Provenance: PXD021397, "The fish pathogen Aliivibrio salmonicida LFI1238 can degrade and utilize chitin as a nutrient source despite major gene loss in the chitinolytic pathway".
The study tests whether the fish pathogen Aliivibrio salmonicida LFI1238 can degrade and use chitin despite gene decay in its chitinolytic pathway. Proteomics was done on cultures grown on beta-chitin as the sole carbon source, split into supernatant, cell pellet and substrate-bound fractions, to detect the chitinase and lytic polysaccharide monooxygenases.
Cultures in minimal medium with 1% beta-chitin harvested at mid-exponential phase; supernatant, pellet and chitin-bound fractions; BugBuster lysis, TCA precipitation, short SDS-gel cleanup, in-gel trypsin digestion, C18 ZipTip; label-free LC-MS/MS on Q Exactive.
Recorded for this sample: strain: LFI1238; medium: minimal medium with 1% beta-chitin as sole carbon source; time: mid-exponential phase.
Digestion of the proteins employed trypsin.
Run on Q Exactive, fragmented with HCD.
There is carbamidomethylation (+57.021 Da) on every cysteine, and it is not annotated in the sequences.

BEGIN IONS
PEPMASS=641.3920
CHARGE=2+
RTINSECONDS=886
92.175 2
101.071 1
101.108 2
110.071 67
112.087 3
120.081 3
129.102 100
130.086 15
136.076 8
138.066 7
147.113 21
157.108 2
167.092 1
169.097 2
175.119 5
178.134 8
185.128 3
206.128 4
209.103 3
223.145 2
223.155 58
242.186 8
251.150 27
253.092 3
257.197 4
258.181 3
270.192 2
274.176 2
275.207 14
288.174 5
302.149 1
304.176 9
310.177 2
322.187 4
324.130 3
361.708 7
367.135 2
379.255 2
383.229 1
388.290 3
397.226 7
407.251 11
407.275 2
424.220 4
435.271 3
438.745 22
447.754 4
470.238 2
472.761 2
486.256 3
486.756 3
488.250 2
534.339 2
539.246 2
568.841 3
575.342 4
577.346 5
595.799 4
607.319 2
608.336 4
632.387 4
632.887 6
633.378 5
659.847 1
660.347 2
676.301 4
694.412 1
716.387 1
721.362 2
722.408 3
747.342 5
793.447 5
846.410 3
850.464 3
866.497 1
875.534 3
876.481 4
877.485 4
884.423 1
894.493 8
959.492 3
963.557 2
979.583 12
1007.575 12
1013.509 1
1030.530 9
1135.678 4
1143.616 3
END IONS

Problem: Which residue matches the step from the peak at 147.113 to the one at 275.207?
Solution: Here the gap is 128.094, a match for lysine (K) with its residue mass of 128.095.

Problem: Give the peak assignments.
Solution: 147.113 = y1 +K, 275.207 = y2 +K, 388.290 = y3 +L, 875.534 = y8, 270.192 = b2 +RL, 407.251 = b3 +H, 575.342 = b5 +PA, 288.174 = b5++, 722.408 = b6 +F, 361.708 = b6++, 793.447 = b7 +A, 397.226 = b7++, 894.493 = b8 +T, 447.754 = b8++, 1007.575 = b9 +L, 1135.678 = b10 +K, 129.102 = y1-H2O, 130.086 = y1-NH3, 257.197 = y2-H2O, 258.181 = y2-NH3, 876.481 = b8-H2O, 438.745 = b8-H2O++, 379.255 = a3, 694.412 = a6, 866.497 = a8, 979.583 = a9, 632.387 = precursor-H2O++, 488.250 = PAFAT internal, 101.108 = Imm-K, 110.071 = Imm-H, 112.087 = Imm-R-NH3, 120.081 = Imm-F, 632.887 = precursor-H2O++ isotope, 877.485 = b8-H2O isotope

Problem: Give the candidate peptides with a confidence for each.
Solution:
1. RLHPAFATLKK (confident)
Looks chimeric with: HIALVAHDNYK (2+, m/z 640.84): 251.150 = b2, 310.177 = y2, 322.187 = b3, 424.220 = y3, 435.271 = b4, 534.339 = b5, 539.246 = y4, 676.301 = y5, 747.342 = y6, 846.410 = y7, 959.492 = y8, 1030.530 = y9, 1143.616 = y10